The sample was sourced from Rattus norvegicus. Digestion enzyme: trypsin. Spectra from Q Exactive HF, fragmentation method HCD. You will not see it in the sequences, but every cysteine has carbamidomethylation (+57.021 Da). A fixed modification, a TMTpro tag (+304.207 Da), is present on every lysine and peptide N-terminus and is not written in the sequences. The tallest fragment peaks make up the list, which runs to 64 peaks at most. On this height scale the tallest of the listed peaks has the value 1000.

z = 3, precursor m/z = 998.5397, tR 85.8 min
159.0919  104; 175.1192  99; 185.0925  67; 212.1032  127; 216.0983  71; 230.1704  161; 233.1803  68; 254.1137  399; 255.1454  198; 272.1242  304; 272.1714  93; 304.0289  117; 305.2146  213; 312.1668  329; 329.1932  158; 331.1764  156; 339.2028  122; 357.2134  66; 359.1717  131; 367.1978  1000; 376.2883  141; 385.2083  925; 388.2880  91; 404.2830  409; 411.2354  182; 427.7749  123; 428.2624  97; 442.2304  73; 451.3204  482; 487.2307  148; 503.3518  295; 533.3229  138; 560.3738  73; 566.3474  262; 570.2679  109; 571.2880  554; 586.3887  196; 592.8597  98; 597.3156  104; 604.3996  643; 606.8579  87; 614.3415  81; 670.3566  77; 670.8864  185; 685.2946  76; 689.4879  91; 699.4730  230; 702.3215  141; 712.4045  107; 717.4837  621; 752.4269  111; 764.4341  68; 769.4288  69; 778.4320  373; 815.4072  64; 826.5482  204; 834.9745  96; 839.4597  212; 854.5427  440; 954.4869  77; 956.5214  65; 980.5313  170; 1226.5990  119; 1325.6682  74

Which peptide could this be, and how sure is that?
VVTIHPGGFQTNIVGSQDSWDK
Confidence: confident, 99%

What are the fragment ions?
159.0919: immonium W, 212.1032: internal PGG, 216.0983: internal TN, 305.2146: cleaved tag, 357.2134: internal IVGS, 359.1717: internal PGGF, 376.2883: a1, 404.2830: b1, 427.7749: b5^2, 451.3204: y1, 487.2307: internal PGGFQ, 503.3518: b2, 533.3229: b8^2, 566.3474: y2, 586.3887: b3-18, 604.3996: b3, 606.8579: b9^2, 670.8864: b10^2, 689.4879: a4, 699.4730: b4-18, 712.4045: b11-18^2, 717.4837: b4, 752.4269: y3, 769.4288: b12-18^2, 778.4320: b12^2, 826.5482: a5, 834.9745: b13^2, 839.4597: y4, 854.5427: b5, 954.4869: y5, 1226.5990: y8, 1325.6682: y9

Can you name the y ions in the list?
y1, y2, y3, y4, y5, y8 and y9.

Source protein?
Estradiol 17-beta-dehydrogenase 2 (Hsd17b2, Q62730), residues 258 to 279.

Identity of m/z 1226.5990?
The peak at m/z 1226.5990 is the ion y8, which here means the last 8 residues (GSQDSWDK), charge 1+.